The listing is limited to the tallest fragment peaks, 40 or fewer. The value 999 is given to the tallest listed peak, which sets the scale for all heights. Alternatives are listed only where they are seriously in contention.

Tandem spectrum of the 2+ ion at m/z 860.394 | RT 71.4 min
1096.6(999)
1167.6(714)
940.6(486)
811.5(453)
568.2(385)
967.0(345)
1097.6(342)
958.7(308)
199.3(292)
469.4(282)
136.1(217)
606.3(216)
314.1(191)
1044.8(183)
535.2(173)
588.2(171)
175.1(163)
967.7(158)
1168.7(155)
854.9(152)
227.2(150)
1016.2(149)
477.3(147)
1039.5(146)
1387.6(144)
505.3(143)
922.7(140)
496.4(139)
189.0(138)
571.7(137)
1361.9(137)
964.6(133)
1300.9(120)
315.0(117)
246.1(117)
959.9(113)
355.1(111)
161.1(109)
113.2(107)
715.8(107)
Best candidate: GMGSGYAGVENEVFFR, probability 0.99
PTMs: none | Chemical formula: C76H110N20O24S | Monoisotopic mass: 1718.7723 Da | Bonds covered: 11 of 15 | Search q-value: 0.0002 | Protein: NAD(P) transhydrogenase subunit beta (pntB, A0A1S1P869) | Position in protein: 430-445 | Measured neutral mass: 1718.773 Da | Residues whose order the peaks leave open: G1-M2, G5-Y6, N11-E12
Assignments: 136.1 [Y immonium] | 161.1 [a(2)] | 175.1 [y(1)] | 189.0 [b(2)] | 246.1 [b(3)] | 469.4 [y(3)] | 535.2 [b(6)-H2O] | 568.2 [y(4)] | 606.3 [b(7)-H2O] | 811.5 [y(6)] | 940.6 [y(7)] | 1039.5 [y(8)] | 1096.6 [y(9)] | 1097.6 [y(9) M+1] | 1167.6 [y(10)] | 1168.7 [y(10) M+1] | 1387.6 [y(12)]

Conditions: Organism: Methylorubrum extorquens PA1. Experimental condition: strain: PA1; material: bacterial cells. Digestion protease: trypsin. Instrument and fragmentation method: Orbitrap Fusion, HCD. Fragments were measured at unit resolution, so match them within 0.5 m/z.